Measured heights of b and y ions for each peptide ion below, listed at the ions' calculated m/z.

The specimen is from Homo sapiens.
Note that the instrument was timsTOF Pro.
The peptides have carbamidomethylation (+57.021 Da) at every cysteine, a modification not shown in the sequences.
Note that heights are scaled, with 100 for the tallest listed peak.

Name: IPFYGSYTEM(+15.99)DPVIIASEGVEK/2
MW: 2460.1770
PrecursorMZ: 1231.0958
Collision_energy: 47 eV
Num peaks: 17
211.1441 49 b2+
358.2125 54 b3+
521.2758 46 b4+
561.2878 39 y5+
578.2973 43 b5+
648.3199 53 y6+
665.3293 48 b6+
719.3570 100 y7+
828.3926 82 b7+
832.4411 33 y8+
929.4404 23 b8+
945.5251 20 y9+
1058.4829 29 b9+
1205.5183 23 b10+
1320.5453 24 b11+
1403.7086 23 y13+
1516.6665 24 b13+

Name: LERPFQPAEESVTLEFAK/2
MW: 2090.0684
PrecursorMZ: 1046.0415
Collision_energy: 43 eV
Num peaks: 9
365.2183 38 y3+
494.2609 77 y4+
607.3450 17 y5+
643.3562 77 b5+
708.3926 83 y6+
771.4148 64 b6+
1023.5357 94 y9+
1068.5472 100 b9+
1197.5898 56 b10+

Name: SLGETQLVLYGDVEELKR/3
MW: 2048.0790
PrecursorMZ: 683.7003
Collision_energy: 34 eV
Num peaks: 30
201.1234 43 b2+
258.1448 13 b3+
273.1739 50 y4++
303.2139 33 y2+
387.1874 41 b4+
416.2980 18 y3+
473.2536 56 y8++
488.2351 21 b5+
545.3406 77 y4+
554.7853 48 y9++
611.3273 42 y10++
616.2937 30 b6+
660.8615 21 y11++
674.3832 41 y5+
717.4036 35 y12++
729.3777 25 b7+
773.4516 54 y6+
781.4329 27 y13++
828.4462 26 b8+
831.9567 28 y14++
888.4785 11 y7+
896.4780 25 y15++
924.9887 30 y16++
945.5000 100 y8+
981.5308 11 y17++
1104.5935 22 b10+
1108.5634 39 y9+
1221.6473 22 y10+
1320.7158 37 y11+
1433.7998 12 y12+

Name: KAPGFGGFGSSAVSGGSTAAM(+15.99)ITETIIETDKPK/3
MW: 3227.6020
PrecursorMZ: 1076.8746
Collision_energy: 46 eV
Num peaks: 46
354.2136 74 b4+
372.2605 75 y3+
487.2875 60 y4+
501.2820 13 b5+
558.3035 19 b6+
582.2958 45 b13++
587.3217 55 y10++
588.3351 92 y5+
615.3250 94 b7+
625.8118 50 b14++
637.8456 44 y11++
682.8333 12 b16++
694.3876 63 y12++
717.3777 22 y6+
726.3493 53 b17++
762.3933 31 b8+
767.9053 55 y13++
803.4238 59 y14++
812.3917 94 b19++
830.4618 61 y7+
847.9103 100 b20++
889.4662 43 y16++
906.4468 40 b10+
921.4280 62 b21++
943.5459 57 y8+
977.9700 48 b22++
990.0037 79 y19++
1028.4939 63 b23++
1033.5198 50 y20++
1044.5935 22 y9+
1064.5160 37 b12+
1083.0540 42 y21++
1143.5389 62 b25++
1162.0885 66 y23++
1163.5844 52 b13+
1173.6361 42 y10+
1234.1152 45 y25++
1256.6230 35 b27++
1274.6838 25 y11+
1321.1443 50 b28++
1336.1602 32 y27++
1387.7679 11 y12+
1451.6914 21 b17+
1552.7390 34 b18+
1623.7761 24 b19+
1676.8776 20 y15+

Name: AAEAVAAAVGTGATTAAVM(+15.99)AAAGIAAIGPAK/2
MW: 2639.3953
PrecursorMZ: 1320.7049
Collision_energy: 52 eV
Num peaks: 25
272.1241 98 b3+
315.2027 77 y3+
343.1612 12 b4+
372.2242 74 y4+
442.2296 34 b5+
485.3082 67 y5+
513.2667 52 b6+
556.3453 53 y6+
584.3038 31 b7+
627.3824 73 y7+
655.3409 100 b8+
754.4094 91 b9+
797.4880 59 y9+
811.4308 31 b10+
868.5251 87 y10+
912.4785 12 b11+
939.5622 12 y11+
969.5000 71 b12+
1010.5993 49 y12+
1141.5848 63 b14+
1157.6348 37 y13+
1256.7031 28 y14+
1313.6696 12 b16+
1327.7402 28 y15+
1384.7067 47 b17+

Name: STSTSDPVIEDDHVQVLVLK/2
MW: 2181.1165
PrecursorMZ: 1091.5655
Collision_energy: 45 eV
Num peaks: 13
359.2653 46 y3+
472.3493 59 y4+
571.4178 36 y5+
579.2256 100 b6+
775.3469 59 b8+
888.4309 35 b9+
1017.4735 27 b10+
1050.6306 51 y9+
1132.5005 40 b11+
1165.6576 41 y10+
1294.7002 54 y11+
1483.6547 12 b14+
1603.9054 12 y14+

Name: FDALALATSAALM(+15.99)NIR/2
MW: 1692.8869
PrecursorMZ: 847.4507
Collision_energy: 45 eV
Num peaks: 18
263.1026 86 b2+
334.1397 100 b3+
402.2459 26 y3+
447.2238 60 b4+
518.2609 45 b5+
549.2814 32 y4+
631.3450 54 b6+
662.3654 38 y5+
702.3821 15 b7+
733.4025 42 y6+
803.4298 16 b8+
804.4396 61 y7+
891.4717 28 y8+
961.4989 6 b10+
992.5193 43 y9+
1063.5564 35 y10+
1176.6405 26 y11+
1247.6776 18 y12+

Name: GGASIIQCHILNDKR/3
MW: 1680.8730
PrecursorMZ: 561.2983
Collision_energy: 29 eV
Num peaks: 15
303.2139 48 y2+
418.2408 47 y3+
499.2875 40 b6+
528.2744 83 y8++
532.2838 38 y4+
592.3036 50 y9++
645.3679 27 y5+
648.8457 100 y10++
705.3878 85 y11++
748.9037 25 y12++
758.4519 53 y6+
784.4223 36 y13++
787.3767 25 b8+
895.5108 30 y7+
1055.5415 37 y8+

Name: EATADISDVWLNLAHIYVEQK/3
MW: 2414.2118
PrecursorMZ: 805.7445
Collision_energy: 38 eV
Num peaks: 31
201.0870 47 b2+
275.1714 31 y2+
302.1347 43 b3+
373.1718 71 b4+
404.2140 100 y3+
458.7480 72 y7++
488.1987 60 b5+
503.2824 39 y4+
550.8086 36 y9++
601.2828 48 b6+
607.8300 79 y10++
664.3721 53 y11++
666.3457 46 y5+
757.4117 55 y12++
779.4298 25 y6+
806.9459 39 y13++
818.9019 39 b15++
864.4594 37 y14++
875.4440 52 b16++
907.9754 39 y15++
916.4887 38 y7+
964.5175 77 y16++
987.5258 29 y8+
1022.0309 71 y17++
1057.5494 46 y18++
1100.6099 21 y9+
1108.0734 53 y19++
1143.5919 51 y20++
1214.6528 29 y10+
1327.7368 26 y11+
1513.8162 32 y12+

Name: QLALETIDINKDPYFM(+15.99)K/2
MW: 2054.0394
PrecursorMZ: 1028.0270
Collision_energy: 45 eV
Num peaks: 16
242.1499 37 b2+
294.1482 33 y2+
313.1870 16 b3+
426.2711 37 b4+
441.2166 24 y3+
555.3137 29 b5+
656.3614 36 b6+
701.3327 100 y5+
816.3597 26 y6+
884.4724 9 b8+
997.5565 6 b9+
1058.4976 5 y8+
1111.5994 19 b10+
1286.6085 11 y10+
1354.7213 22 b12+
1399.6926 26 y11+

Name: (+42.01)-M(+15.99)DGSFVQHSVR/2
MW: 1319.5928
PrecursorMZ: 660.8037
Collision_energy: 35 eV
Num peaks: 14
274.1874 34 y2+
305.0802 26 b2+
361.2194 31 y3+
449.1337 31 b4+
498.2783 31 y4+
596.2021 25 b5+
626.3369 100 y5+
695.2705 19 b6+
725.4053 54 y6+
872.4737 25 y7+
959.5057 28 y8+
960.3880 10 b8+
1016.5272 24 y9+
1131.5542 22 y10+

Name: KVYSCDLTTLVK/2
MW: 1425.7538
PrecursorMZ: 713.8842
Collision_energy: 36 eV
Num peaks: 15
228.1707 77 b2+
246.1812 57 y2+
391.2340 72 b3+
460.3130 36 y4+
561.3607 29 y5+
638.2966 36 b5+
674.4447 100 y6+
753.3236 72 b6+
789.4716 43 y7+
949.5023 84 y8+
967.4553 11 b8+
1036.5343 26 y9+
1068.5031 26 b9+
1181.5870 59 b10+
1199.5977 54 y10+

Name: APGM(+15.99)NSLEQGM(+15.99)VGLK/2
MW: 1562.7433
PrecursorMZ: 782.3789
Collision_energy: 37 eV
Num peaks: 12
317.2183 88 y3+
373.1540 23 b4+
487.1970 55 b5+
574.2290 34 b6+
620.3436 15 y6+
687.3130 100 b7+
748.4022 91 y7+
877.4448 68 y8+
944.4142 15 b9+
990.5289 97 y9+
1247.5394 54 b12+
1395.6606 57 y13+